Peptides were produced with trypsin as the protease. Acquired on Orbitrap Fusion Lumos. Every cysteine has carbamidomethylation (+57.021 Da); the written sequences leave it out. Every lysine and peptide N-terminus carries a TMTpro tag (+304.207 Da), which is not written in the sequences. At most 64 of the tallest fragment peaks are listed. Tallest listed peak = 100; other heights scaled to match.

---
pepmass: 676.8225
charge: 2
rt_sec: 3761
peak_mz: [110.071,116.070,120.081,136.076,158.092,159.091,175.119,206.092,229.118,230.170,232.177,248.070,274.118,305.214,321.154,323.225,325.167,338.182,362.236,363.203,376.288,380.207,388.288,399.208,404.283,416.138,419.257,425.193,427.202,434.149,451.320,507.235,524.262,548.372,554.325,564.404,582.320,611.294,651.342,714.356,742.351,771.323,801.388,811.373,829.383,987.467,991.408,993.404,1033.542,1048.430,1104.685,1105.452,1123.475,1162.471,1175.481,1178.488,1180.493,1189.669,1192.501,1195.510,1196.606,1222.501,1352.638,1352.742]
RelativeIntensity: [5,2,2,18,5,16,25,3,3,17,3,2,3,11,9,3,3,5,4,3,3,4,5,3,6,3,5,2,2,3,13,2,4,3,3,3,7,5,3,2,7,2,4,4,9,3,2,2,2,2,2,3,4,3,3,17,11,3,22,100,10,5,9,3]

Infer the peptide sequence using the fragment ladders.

In neutral form, the 2+ precursor at m/z 676.8225 has a mass of 1351.630 Da.

In the y series, reading runs from the C-terminus and begins at water plus a proton (19.018):
y1 175.119: +156.101 = R
y2 338.182: +163.063 = Y
y3 524.262: +186.080 = W
y4 611.294: +87.032 = S
y5 771.323: +160.029 = C(+57.02)
y7 991.408: +220.085 = perhaps G + Y (order unknown)
MH+ - last y ion: 361.23 = G with the terminal +304.21

Start at 1.007 (a proton) and follow the b series from the N-terminus:
b1 362.236: +361.229 = G with the terminal +304.21
b2 419.257: +57.021 = G
b3 582.320: +163.063 = Y
b4 742.351: +160.031 = C(+57.02)
b5 829.383: +87.032 = S
Going from the last b ion to the whole peptide (MH+ minus water): 505.24 = unidentified residues

The peptide matched here is GGYCSWYR; its mass is calculated as 1351.630 Da.

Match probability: 0.99
What each peak is: y1+ 175.119; y2+ 338.182; y3+ 524.262; y4+ 611.294; y5+ 771.323; y7+ 991.408; b1+ 362.236; b2+ 419.257; b3+ 582.320; b4+ 742.351; b5+ 829.383; y1-NH3+ 158.092; y2-NH3+ 321.154; y3-NH3+ 507.235; b5-H2O+ 811.373; a3+ 554.325; a4+ 714.356; a5+ 801.388; parent+ 1352.638; int(CSW-H2O) 416.138; int(CSW) 434.149; Y immonium 136.076; W immonium 159.091; cleaved tag 305.214